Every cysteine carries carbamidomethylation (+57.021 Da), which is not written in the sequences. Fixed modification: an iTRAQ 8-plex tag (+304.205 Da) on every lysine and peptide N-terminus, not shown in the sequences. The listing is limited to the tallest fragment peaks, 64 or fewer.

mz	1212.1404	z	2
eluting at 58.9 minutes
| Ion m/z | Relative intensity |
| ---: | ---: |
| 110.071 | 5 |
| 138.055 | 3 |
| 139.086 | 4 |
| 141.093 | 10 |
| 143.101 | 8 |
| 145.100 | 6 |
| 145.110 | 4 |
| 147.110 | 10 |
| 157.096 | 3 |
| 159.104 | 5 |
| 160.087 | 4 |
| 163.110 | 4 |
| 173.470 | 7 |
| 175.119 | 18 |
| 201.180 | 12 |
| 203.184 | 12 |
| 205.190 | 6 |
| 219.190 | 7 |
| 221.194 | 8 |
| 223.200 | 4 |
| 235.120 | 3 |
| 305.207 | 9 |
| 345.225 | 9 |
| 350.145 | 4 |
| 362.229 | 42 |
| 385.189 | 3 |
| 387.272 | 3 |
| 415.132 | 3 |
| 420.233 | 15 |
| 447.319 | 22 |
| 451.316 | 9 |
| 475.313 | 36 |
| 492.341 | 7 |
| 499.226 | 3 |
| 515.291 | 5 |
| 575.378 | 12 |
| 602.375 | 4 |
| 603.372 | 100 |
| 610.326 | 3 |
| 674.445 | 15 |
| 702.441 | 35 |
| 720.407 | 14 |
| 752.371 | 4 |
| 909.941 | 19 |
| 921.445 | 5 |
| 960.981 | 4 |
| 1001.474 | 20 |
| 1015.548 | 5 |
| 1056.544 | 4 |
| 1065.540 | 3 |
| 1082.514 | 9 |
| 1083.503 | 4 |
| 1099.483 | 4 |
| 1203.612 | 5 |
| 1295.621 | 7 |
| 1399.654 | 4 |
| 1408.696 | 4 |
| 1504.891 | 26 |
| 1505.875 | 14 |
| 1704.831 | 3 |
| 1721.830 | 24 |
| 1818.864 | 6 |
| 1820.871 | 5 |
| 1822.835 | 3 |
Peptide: GLQVPSELGGVGLCNTQYAR - 80%
Measured neutral mass: 2422.266 Da
Annotated peaks: 157.096 (internal GV), 175.119 (y1), 362.229 (b1), 447.319 (a2), 475.313 (b2), 575.378 (a3), 603.372 (b3), 674.445 (a4), 702.441 (b4), 752.371 (y6), 1082.514 (y9), 1203.612 (prec-NH3++), 1295.621 (y12), 1408.696 (y13), 1704.831 (y16-NH3), 1721.830 (y16), 1820.871 (y17)

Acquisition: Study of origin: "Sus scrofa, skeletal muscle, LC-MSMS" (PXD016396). Derived from Sus scrofa domesticus. Sample details: run type: fraction series; strain: Duroc x Landrace x Large White crossbred; material: longissimus dorsi skeletal muscle; multiplexed diets: control (1.31% lysine), lysine deficiency (0.83% lysine), lysine rescue, pooled reference; fraction: 8. Proteins were subjected to digestion with trypsin. Spectra were recorded on Orbitrap Fusion using HCD fragmentation.